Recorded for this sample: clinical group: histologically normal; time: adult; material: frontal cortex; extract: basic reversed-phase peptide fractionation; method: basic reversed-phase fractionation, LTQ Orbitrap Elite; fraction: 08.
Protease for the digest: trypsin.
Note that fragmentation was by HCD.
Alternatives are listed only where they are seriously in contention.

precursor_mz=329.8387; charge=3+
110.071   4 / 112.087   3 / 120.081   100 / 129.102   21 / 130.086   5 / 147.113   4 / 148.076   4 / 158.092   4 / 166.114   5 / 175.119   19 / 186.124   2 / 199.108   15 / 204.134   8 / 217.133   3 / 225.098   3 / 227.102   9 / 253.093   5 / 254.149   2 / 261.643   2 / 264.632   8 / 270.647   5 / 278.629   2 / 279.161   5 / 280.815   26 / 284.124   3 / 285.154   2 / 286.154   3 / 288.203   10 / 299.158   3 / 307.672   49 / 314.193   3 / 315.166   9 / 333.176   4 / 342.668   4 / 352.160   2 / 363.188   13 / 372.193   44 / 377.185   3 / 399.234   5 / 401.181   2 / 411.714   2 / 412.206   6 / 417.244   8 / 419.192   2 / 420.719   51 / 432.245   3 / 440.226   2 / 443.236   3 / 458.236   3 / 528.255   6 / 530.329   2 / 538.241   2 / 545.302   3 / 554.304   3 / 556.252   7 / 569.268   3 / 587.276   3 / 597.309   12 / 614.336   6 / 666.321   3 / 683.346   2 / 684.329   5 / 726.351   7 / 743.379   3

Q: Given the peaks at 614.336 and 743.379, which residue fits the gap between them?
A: Gap of 129.043 observed, consistent with residue mass 129.043 for glutamate (E).

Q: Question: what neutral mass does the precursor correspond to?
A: By the relation M = (m/z − 1.00728) × 3, M is 986.494 Da.

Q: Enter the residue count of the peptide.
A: 8 amino acid residues.

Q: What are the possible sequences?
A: FPEGPERR
Match confidence: near certain, 99%

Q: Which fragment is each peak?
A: 175.119 y1, 166.114 y2 2+, 279.161 y4 2+, 614.336 y5, 307.672 y5 2+, 743.379 y6, 372.193 y6 2+, 420.719 y7 2+, 280.815 y7 3+, 158.092 y1-NH3, 314.193 y2-NH3, 443.236 y3-NH3, 270.647 y4-NH3 2+, 597.309 y5-NH3, 299.158 y5-NH3 2+, 726.351 y6-NH3, 363.188 y6-H2O 2+, 411.714 y7-H2O 2+, 412.206 y7-NH3 2+, 217.133 a2, 199.108 PE-CO internal, 227.102 PE internal, 284.124 PEG internal, 440.226 GPER internal, 666.321 PEGPER internal, 112.087 Imm-R-NH3, 120.081 Imm-F